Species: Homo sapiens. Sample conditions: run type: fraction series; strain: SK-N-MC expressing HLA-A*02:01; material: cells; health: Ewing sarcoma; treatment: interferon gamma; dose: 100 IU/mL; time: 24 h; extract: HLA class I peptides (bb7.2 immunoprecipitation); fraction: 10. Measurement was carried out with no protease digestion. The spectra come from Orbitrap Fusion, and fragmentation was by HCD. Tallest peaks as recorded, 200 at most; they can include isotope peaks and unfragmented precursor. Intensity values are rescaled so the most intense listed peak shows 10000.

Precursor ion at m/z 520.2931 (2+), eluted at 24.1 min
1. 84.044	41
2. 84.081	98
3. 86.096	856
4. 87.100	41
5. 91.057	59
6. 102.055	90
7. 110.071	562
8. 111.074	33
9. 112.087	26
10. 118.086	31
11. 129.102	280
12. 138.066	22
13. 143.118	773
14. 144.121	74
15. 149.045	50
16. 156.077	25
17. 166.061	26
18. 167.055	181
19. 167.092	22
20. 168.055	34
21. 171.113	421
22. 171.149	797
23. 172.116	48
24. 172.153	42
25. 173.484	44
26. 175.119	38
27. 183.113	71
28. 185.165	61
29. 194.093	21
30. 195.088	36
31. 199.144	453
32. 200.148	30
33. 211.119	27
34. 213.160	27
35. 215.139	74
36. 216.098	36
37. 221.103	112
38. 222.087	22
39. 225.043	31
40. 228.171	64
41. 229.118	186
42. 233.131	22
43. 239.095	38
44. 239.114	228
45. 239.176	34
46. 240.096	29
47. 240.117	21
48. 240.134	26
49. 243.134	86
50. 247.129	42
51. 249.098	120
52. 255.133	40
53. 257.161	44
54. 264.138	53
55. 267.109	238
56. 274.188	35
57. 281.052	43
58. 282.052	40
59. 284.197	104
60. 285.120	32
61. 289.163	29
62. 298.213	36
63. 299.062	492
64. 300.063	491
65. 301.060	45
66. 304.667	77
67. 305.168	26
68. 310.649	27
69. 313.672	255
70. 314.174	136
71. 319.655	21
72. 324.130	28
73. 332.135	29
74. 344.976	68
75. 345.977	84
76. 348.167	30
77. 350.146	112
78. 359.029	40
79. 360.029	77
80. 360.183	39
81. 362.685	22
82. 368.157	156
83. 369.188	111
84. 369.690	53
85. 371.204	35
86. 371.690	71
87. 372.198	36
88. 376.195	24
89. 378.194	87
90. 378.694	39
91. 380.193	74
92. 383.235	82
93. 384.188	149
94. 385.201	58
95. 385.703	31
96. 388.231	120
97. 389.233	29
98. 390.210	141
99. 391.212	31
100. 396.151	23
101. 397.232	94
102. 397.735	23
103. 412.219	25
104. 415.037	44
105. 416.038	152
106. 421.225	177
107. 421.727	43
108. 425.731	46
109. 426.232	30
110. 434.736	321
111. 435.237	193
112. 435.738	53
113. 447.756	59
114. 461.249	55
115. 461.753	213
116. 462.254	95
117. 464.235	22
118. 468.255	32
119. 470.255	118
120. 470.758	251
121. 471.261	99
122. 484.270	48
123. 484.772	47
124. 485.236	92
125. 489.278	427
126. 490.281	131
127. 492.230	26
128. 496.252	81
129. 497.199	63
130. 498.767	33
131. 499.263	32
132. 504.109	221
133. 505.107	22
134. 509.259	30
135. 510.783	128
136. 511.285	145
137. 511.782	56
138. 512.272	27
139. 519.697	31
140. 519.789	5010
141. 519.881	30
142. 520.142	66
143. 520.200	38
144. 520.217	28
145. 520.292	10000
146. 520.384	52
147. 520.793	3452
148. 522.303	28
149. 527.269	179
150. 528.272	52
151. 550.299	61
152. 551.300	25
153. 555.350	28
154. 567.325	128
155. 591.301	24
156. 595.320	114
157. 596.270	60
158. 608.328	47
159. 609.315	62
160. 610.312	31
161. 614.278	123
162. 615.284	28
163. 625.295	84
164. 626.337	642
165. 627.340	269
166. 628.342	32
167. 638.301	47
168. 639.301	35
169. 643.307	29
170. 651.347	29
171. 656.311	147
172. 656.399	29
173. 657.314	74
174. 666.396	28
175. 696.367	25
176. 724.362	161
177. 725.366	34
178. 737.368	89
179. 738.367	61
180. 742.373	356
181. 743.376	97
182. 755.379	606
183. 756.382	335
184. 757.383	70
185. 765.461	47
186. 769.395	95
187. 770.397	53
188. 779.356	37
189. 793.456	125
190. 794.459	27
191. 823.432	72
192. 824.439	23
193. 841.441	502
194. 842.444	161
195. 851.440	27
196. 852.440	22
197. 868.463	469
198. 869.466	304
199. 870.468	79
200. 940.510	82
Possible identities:
1. VVVKETHEV: secure, 99%
Chemical formula: C46H78N12O15; Precursor mass error: +0.7 ppm; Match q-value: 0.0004; Source protein: RUS family member 1 (RUSF1, Q96GQ5); Order taken from the database: none
Fragment assignments:
84.044  immonium E-H2O
84.081  immonium K-NH3
102.055  immonium E
110.071  immonium H
111.074  immonium H iso1
118.086  y1
171.149  a2
172.153  a2 iso1
199.144  b2
200.148  b2 iso1
229.118  y2-H2O
247.129  y2
298.213  b3
350.146  internal ETH-H2O
362.685  y6-H2O²⁺
368.157  internal ETH
371.690  y6²⁺
384.188  y3
388.231  b7-H2O²⁺
397.232  b7²⁺
397.735  b7²⁺ iso1
412.219  y7-H2O²⁺
421.225  y7²⁺
421.727  y7²⁺ iso1
461.753  b8²⁺
462.254  b8²⁺ iso1
470.758  y8²⁺
471.261  y8²⁺ iso1
485.236  y4
496.252  internal KETH
497.199  internal ETHE
511.285  parent-H2O²⁺
511.782  parent-H2O²⁺ iso1
520.292  parent²⁺
520.793  parent²⁺ iso1
555.350  b5
596.270  y5-H2O
614.278  y5
615.284  y5 iso1
656.399  b6
724.362  y6-H2O
725.366  y6-H2O iso1
742.373  y6
743.376  y6 iso1
765.461  a7
793.456  b7
794.459  b7 iso1
823.432  y7-H2O
824.439  y7-H2O iso1
841.441  y7
842.444  y7 iso1
940.510  y8
Likely also present: AVIEHTNRV, charge 2, m/z 519.79; its peaks: b2 171.113, y2 274.188, b3 284.197, y4 489.278, b5 550.299, y5 626.337, b6 651.347, y6 755.379, y7 868.463